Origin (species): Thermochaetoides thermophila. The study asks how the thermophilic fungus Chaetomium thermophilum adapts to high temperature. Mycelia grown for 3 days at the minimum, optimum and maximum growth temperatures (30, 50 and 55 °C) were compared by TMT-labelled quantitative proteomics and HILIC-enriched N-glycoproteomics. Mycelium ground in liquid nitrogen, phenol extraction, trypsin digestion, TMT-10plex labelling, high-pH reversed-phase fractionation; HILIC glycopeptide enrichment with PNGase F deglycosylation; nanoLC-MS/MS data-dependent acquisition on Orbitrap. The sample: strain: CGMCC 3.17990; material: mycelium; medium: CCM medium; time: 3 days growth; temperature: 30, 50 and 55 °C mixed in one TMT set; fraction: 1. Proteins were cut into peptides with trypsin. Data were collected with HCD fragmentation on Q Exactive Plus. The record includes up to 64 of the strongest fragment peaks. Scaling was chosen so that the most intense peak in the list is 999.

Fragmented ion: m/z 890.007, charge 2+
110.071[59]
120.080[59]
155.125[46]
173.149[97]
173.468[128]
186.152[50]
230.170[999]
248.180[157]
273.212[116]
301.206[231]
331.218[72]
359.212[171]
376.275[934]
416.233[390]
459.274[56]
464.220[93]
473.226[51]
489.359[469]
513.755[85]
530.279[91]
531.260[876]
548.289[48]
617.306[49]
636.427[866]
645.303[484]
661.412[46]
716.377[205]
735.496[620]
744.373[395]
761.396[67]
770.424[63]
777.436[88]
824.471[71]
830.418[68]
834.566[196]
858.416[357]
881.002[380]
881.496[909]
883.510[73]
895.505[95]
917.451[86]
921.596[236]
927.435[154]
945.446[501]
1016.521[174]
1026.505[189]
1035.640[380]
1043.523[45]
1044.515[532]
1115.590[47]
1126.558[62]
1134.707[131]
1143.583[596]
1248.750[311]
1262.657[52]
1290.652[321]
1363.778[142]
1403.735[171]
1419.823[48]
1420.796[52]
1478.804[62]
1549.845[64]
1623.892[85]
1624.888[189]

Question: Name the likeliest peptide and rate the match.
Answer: (+229.16)-AN(+0.98)DNVNSVVFLK(+229.16) 99%

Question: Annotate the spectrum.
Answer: 376.275 (y1); 489.359 (y2); 636.427 (y3); 735.496 (y4); 834.566 (y5); 921.596 (y6); 1035.640 (y7); 1134.707 (y8); 1248.750 (y9); 1363.778 (y10); 1478.804 (y11); 301.206 (b1); 416.233 (b2); 531.260 (b3); 645.303 (b4); 744.373 (b5); 858.416 (b6); 945.446 (b7); 1044.515 (b8); 1143.583 (b9); 1290.652 (b10); 1403.735 (b11); 927.435 (b7-18); 1026.505 (b8-18); 1126.558 (b9-17); 273.212 (a1); 617.306 (a4); 716.377 (a5); 830.418 (a6); 917.451 (a7); 1016.521 (a8); 1115.590 (a9); 1262.657 (a10); 881.002 (prec-18^2); 881.496 (prec-17^2); 120.080 (imm F); 230.170 (whole tag)

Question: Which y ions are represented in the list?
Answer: y1, y2, y3, y4, y5, y6, y7, y8, y9, y10 and y11.

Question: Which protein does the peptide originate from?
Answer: nitric oxide dioxygenase (CTHT_0019520, G0S336, Chaetomium thermophilum), residues 332 to 343.